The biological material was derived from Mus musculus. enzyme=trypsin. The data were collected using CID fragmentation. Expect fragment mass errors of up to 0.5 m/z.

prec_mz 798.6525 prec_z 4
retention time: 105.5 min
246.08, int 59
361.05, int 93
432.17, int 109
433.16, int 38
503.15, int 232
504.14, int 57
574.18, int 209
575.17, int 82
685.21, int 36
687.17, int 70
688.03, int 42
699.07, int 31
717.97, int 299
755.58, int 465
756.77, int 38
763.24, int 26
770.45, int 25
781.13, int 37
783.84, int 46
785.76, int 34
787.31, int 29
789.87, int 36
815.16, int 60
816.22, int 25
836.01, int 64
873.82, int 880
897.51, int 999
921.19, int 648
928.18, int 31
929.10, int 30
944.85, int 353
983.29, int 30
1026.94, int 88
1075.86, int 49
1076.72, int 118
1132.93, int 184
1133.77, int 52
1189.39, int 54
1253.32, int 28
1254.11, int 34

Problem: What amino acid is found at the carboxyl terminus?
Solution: Arginine, R.

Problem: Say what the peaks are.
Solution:
y2	246.08
y3	361.05
y4	432.17
y5	503.15
y6	574.18
y7	687.17
b13 2+	897.51
b15 2+	1026.94
b16 2+	1075.86
b17 2+ or y21-H2O 2+	1132.93
y4 iso1	433.16
y5 iso1	504.14
y6 iso1	575.17

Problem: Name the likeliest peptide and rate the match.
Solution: (+229.16)-SFC(+57.02)ERFPEDGPELEEVLIQLAAADAR (confidence 99%)

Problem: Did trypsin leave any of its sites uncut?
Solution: 1, on the C-terminal side of R5.

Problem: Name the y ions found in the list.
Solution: y2, y3, y4, y5, y6 and y7.

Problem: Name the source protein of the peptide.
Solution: Dipeptidyl peptidase 3 (Dpp3, Q99KK7), residues 699 to 724.